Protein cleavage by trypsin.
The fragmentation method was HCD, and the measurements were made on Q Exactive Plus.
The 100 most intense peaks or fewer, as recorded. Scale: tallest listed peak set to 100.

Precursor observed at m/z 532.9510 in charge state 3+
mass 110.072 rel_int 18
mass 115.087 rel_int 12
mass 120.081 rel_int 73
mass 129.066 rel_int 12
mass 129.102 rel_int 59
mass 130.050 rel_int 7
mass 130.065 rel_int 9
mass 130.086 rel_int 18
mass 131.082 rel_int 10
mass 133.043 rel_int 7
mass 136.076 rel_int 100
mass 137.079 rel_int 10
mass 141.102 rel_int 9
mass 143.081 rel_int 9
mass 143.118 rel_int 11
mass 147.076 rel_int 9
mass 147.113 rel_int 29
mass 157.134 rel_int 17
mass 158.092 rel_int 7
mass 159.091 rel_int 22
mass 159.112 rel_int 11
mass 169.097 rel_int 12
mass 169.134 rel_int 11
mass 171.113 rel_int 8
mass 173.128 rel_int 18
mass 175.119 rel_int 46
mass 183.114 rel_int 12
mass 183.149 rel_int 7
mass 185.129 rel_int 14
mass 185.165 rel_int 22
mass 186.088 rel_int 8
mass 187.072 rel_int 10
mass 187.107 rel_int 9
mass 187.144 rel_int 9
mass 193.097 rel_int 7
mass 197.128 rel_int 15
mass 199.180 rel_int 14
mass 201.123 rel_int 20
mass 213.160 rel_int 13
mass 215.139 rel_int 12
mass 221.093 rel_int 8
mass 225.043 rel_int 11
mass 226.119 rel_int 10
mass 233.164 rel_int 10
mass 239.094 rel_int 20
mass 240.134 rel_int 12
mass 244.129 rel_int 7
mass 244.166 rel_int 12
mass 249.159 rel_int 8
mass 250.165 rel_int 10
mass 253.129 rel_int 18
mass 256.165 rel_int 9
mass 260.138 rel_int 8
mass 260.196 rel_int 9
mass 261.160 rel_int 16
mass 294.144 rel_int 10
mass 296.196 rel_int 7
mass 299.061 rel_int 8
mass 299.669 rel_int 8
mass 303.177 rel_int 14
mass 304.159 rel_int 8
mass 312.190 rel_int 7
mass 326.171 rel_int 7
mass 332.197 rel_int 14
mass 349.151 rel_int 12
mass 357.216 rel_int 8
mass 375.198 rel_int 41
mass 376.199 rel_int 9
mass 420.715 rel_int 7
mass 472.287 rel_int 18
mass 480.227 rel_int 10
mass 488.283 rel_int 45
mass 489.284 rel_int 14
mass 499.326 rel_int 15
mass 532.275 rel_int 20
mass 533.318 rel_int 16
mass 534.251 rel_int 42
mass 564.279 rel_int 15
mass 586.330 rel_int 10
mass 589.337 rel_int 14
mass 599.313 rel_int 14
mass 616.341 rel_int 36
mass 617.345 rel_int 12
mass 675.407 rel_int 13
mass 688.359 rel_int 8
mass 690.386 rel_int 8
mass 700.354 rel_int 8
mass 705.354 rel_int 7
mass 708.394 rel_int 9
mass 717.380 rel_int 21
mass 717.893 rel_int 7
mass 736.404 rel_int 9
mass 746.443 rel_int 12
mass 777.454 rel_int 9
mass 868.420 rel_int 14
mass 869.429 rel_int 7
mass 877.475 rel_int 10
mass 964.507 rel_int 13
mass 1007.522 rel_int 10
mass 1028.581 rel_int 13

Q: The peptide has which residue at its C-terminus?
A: Arginine, R.

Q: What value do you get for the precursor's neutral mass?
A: Subtract 1.00728 from the m/z and multiply the result by 3: 1595.831 Da.

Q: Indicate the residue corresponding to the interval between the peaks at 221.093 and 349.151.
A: The two peaks differ by 128.058; this matches glutamine (Q), residue mass 128.059.

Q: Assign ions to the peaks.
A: {"175.119": "y1 +R", "304.159": "y2 +E", "375.198": "y3 +A", "488.283": "y4 +I", "616.341": "y5 +Q", "1007.522": "y8 +DYL", "717.380": "y12(2+)", "221.093": "b2 +YG", "349.151": "b3 +Q", "705.354": "b6 +LKD", "868.420": "b7 +Y", "158.092": "y1-NH3", "599.313": "y5-NH3", "299.669": "y5-H2O(2+)", "708.394": "y12-H2O(2+)", "193.097": "a2", "357.216": "int(LKD)", "136.076": "Imm-Y", "137.079": "Imm-Y 13C", "376.199": "y3 13C", "489.284": "y4 13C", "617.345": "y5 13C", "869.429": "b7 13C"}

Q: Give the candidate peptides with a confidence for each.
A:
* YGQLKDYLQIAER | near certain

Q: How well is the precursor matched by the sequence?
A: Calculated m/z 532.9509 implies an error of +0.3 ppm.